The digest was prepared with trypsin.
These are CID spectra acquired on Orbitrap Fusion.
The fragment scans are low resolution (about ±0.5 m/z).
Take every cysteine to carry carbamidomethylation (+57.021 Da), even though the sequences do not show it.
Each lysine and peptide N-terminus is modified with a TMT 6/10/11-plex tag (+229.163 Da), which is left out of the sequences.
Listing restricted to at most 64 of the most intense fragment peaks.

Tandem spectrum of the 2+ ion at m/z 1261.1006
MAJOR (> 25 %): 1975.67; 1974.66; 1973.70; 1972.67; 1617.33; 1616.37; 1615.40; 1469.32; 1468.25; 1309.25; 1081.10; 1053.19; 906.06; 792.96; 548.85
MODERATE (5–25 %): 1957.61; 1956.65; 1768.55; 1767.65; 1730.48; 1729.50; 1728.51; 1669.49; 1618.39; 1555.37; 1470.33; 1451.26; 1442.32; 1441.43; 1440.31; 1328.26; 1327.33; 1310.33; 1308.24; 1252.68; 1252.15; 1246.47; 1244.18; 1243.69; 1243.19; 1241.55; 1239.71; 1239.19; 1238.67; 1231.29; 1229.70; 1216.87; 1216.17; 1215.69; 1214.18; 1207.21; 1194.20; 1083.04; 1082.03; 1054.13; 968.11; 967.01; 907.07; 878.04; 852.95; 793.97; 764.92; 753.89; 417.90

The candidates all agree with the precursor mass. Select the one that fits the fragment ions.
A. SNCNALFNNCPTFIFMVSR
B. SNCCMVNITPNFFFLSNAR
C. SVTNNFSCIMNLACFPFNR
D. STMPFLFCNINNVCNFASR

D - STMPFLFCNINNVCNFASR. Matches among the b and y ions: 1 for A, 1 for B, 2 for C and 18 for D.

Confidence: 99%
Peak assignments: y16 at 1972.67, b3 at 548.85, y13 at 1615.40, b7 at 1053.19, b6 at 906.06, y12 at 1468.25, b5 at 792.96, y9 at 1081.10, b9-H2O at 1309.25, y9 isotope at 1082.03, b6 isotope at 907.07, b7 isotope at 1054.13, y6 at 753.89, y8 at 967.01, y11 at 1308.24, b10 at 1440.31, b5 isotope at 793.97, b2 at 417.90, b9 at 1327.33, b9 isotope at 1328.26, y14 at 1728.51, a6 at 878.04, y10 at 1194.20, a5 at 764.92, y7 at 852.95, y12-NH3 at 1451.26, b13 at 1767.65, b9-H2O isotope at 1310.33, y8 isotope at 968.11